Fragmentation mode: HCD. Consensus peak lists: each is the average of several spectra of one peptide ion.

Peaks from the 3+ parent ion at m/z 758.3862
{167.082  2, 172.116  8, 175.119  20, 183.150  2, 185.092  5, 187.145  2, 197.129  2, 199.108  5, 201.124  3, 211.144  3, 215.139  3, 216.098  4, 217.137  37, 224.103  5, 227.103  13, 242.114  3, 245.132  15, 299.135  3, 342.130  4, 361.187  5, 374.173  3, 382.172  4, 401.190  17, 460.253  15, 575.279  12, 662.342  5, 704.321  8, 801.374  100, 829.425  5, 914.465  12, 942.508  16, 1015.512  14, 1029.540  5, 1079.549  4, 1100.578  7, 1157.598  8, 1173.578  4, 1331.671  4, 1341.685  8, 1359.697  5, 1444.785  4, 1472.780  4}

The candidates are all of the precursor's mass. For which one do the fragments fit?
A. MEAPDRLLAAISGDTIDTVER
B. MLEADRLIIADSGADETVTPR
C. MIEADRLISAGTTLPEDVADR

Answer C: MIEADRLISAGTTLPEDVADR. b and y ions matched in the spectrum: 1 for A, 7 for B and 19 for C.

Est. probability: 99%
Assignments: y1+ at 175.119; int LP-CO at 183.150; int TL-CO at 187.145; int TL-H2O at 197.129; int PE-CO at 199.108; int IS at 201.124; int LP at 211.144; int TL at 215.139; int SAG at 216.098; a2+ at 217.137; int PE at 227.103; b2+ at 245.132; int PED at 342.130; y3+ at 361.187; b3+ at 374.173; y7++ at 401.190; y4+ at 460.253; y5+ at 575.279; y6+ at 704.321; y7+ at 801.374; b7+ at 829.425; y8+ at 914.465; b8+ at 942.508; y9+ at 1015.512; b9+ at 1029.540; b10+ at 1100.578; b11+ at 1157.598; y11+ at 1173.578; b13-H2O+ at 1341.685; b13+ at 1359.697; a14+ at 1444.785; b14+ at 1472.780